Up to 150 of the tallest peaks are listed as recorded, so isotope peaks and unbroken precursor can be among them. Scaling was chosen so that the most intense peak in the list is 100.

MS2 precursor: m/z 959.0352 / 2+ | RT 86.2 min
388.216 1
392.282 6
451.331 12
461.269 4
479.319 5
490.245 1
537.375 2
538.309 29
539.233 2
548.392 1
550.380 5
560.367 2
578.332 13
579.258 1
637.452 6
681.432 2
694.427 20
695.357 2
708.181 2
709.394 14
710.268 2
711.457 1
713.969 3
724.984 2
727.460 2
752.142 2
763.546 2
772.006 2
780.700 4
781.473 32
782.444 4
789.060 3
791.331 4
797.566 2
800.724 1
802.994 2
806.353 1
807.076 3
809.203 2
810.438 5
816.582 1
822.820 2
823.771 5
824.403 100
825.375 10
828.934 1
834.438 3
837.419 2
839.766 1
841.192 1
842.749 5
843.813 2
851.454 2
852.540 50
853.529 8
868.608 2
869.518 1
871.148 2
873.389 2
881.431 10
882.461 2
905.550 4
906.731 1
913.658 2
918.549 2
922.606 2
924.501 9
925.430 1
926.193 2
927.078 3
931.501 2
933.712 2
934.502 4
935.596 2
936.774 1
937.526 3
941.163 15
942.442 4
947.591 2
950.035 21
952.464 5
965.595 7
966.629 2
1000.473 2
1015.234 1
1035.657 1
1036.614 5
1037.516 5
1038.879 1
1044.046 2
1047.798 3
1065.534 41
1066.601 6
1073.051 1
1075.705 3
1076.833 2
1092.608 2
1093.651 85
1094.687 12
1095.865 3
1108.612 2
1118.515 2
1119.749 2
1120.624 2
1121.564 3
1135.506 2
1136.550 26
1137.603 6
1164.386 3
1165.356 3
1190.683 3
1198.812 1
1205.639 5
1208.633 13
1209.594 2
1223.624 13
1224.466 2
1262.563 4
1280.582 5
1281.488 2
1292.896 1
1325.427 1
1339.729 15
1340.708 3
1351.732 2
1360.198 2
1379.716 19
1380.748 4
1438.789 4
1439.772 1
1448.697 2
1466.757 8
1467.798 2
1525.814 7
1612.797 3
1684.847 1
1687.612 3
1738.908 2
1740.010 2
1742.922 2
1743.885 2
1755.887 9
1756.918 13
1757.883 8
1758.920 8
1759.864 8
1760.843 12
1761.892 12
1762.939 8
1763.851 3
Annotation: 451.331 y1 +K[+304.2071], 694.427 y4 +GVS, 781.473 y5 +S, 852.540 y6 +A, 965.595 y7 +I, 1036.614 y8 +A, 1093.651 y9 +G, 1208.633 y10 +D, 1339.729 y11 +M, 1438.789 y12 +V, 1525.814 y13 +S, 578.332 b3 +[+304.2071]-SSV, 709.394 b4 +M, 824.403 b5 +D, 881.431 b6 +G, 952.464 b7 +A, 1065.534 b8 +I, 1136.550 b9 +A, 1223.624 b10 +S, 1379.716 b12 +GV, 1466.757 b13 +S, 947.591 y7-H2O, 538.309 y9-H2O(2+), 1190.683 y10-H2O, 461.269 b2-H2O, 1205.639 b10-H2O, 1448.697 b13-H2O, 1351.732 a12, 950.035 precursor-H2O(2+), 853.529 y6 13C, 1439.772 y12 13C
Hits: {"[+304.2071]-SSVMDGAIASGVSK[+304.2071]": 0.99}
Calculated mass: 1916.0534 Da
Precursor error: +1.3 ppm
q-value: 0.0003
Observed mass: 1916.056 Da

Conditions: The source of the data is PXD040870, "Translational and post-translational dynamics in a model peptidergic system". Species sampled: Rattus norvegicus. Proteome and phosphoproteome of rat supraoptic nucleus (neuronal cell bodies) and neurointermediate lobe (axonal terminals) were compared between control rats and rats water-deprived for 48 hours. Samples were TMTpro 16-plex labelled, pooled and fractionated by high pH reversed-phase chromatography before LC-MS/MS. Conditions of this sample: strain: Sprague Dawley; material: supraoptic nucleus (neuronal cell bodies); group: treatments mixed within TMT plex: control and 48 h water deprivation; fraction: 13. The digestion used trypsin. The mass spectrometer used was Orbitrap Fusion Lumos, with CID as the fragmentation method.